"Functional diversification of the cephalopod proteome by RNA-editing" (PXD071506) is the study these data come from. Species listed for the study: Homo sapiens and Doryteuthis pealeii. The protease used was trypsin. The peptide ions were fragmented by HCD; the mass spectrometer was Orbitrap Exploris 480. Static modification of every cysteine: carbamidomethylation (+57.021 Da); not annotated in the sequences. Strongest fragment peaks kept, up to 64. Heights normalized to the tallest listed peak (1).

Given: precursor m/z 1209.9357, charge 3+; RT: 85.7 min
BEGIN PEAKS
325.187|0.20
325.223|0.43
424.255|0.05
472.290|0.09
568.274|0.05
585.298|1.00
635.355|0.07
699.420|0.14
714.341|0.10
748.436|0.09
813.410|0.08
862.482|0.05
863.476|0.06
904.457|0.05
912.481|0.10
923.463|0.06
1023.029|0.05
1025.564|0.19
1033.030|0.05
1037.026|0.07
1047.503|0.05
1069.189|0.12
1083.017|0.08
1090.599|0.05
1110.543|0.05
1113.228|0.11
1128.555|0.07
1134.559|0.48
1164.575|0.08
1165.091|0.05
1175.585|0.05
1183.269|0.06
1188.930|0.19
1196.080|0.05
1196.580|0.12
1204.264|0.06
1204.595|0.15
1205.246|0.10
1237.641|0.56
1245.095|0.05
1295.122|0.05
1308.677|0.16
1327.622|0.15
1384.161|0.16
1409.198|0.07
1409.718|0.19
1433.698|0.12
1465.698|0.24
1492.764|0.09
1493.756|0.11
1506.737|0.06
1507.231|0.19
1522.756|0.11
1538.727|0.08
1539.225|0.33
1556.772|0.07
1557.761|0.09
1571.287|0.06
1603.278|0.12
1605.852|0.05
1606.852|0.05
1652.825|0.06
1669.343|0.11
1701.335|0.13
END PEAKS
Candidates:
1. NLPVKFYIDESEEKEHLM[Oxidation]TAPDIVVEPPSER - 99%
Mods: oxidation on M18; Calculated monoisotopic mass: 3626.7814 Da; Precursor mass error: +1.1 ppm; Cleavages seen: 15 of 30; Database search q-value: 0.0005; Order not fixed by the main ion series: N1-P3, I8-D9, E10-L17, P21-D22, P27-R31
Labelled peaks:
- y5+, 585.298
- y6+ +E, 714.341
- y7+ +V, 813.410
- y8+ +V, 912.481
- y9+ +I, 1025.564
- y11+ +PD, 1237.641
- y12+ +A, 1308.677
- y13+ +T, 1409.718
- y14+ +M[Oxidation], 1556.772
- y26++, 1538.727
- b3+ +NLP, 325.187
- b4+ +V, 424.255
- b6+ +KF, 699.420
- b7+ +Y, 862.482
- b9+ +ID, 1090.599
- b20++, 1196.080
- y5-NH3+, 568.274
- y14-CH4SO+, 1492.764
- y15-CH4SO+, 1605.852
- y15-NH3+, 1652.825
- y21-NH3++, 1196.580
- parent-NH3+++, 1204.264
- PVK internal, 325.223
- PVKF internal, 472.290
- PVKFY internal, 635.355
- PVKFYI internal, 748.436
- parent-NH3+++ iso1, 1204.595
- y14-CH4SO+ iso1, 1493.756
- y15-CH4SO+ iso1, 1606.852